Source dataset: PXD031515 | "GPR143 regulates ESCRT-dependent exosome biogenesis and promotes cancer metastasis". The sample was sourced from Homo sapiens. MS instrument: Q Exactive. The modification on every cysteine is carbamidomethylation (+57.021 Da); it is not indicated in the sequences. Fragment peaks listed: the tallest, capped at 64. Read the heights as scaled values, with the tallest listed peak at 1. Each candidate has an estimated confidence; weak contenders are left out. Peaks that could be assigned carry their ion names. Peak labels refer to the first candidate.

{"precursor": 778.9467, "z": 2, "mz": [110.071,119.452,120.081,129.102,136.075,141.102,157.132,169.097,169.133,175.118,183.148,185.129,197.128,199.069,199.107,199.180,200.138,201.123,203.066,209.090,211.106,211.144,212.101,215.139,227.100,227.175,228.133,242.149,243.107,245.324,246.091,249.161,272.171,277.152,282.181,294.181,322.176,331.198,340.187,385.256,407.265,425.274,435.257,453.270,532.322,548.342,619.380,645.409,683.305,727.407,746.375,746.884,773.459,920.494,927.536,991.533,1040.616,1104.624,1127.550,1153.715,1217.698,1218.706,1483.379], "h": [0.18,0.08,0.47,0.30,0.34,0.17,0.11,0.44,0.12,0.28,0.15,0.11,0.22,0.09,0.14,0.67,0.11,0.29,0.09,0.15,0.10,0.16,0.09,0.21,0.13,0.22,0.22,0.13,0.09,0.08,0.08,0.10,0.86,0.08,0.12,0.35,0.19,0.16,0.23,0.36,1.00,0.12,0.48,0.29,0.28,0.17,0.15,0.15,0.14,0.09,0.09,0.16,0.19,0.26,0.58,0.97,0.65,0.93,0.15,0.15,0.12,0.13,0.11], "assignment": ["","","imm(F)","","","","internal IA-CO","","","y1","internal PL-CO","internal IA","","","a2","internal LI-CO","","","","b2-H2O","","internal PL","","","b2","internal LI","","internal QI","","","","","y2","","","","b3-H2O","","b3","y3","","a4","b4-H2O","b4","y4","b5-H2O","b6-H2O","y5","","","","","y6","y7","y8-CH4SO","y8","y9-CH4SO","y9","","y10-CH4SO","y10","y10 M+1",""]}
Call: EPLIIAM[Oxidation]QIFLPR
Confidence: very strong, 99%
Close rivals: none in contention
Modified residues: oxidation on M7 | Formula: C73H121N17O18S | Mass error: -0.5 ppm | Share of listed intensity explained: 63% | Bond coverage: 11 of 12 | Precursor neutral mass: 1555.879 Da | Residues the ladder does not order: E1-P2